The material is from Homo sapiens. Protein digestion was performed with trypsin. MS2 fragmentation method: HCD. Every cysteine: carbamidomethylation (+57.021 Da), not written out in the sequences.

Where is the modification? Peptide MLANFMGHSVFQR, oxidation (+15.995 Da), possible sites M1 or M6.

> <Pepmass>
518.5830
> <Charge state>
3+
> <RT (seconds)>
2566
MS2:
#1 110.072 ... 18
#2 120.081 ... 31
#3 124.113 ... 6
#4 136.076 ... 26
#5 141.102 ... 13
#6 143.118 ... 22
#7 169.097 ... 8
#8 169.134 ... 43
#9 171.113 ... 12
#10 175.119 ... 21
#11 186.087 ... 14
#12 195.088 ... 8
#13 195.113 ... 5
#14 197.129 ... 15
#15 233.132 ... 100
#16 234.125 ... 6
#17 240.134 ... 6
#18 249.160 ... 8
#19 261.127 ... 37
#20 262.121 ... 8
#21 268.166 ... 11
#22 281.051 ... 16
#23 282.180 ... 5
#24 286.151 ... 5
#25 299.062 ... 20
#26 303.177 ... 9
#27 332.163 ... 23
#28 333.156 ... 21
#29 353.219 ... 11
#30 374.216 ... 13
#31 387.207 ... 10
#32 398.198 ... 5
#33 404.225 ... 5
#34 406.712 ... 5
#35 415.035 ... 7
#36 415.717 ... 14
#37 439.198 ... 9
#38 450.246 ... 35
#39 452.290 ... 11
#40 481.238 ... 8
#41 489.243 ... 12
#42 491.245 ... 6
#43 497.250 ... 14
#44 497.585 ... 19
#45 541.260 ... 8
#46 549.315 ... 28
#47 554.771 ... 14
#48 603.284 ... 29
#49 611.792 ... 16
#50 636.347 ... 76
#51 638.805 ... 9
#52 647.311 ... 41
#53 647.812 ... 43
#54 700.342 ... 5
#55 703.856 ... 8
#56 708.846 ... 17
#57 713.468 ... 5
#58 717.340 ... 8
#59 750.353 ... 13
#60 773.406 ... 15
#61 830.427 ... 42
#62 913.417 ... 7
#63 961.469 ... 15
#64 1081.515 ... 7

M1 accounts for b2 at 261.127, b3 at 332.163 and y11^2 at 647.311, which M6 cannot do. The answer is M1, corresponding to M[+15.9949]LANFMGHSVFQR.

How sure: high
Identified fragments: y1 +R 175.119, y2 +Q 303.177, y3 +F 450.246, y4 +V 549.315, y5 +S 636.347, y6 +H 773.406, y6^2 387.207, y7 +G 830.427, y7^2 415.717, y8 +M 961.469, y8^2 481.238, y9^2 +F 554.771, y10^2 +N 611.792, y11^2 +A 647.311, y12^2 +L 703.856, b2 +M[+15.9949]L 261.127, b3 +A 332.163, y2-NH3 286.151, y7-H2O^2 406.712, y10-NH3^2 603.284, y11-NH3^2 638.805, b2-CH4SO 197.129, b3-CH4SO 268.166, b7-CH4SO 717.340, a2 233.132, p-CH4SO^3 497.250, internal AN 186.087, internal GH 195.088, internal NF-CO 234.125, internal NF 262.121, internal ANF 333.156, imm. H 110.072, imm. F 120.081, p-CH4SO^3+i 497.585, y11^2+i 647.812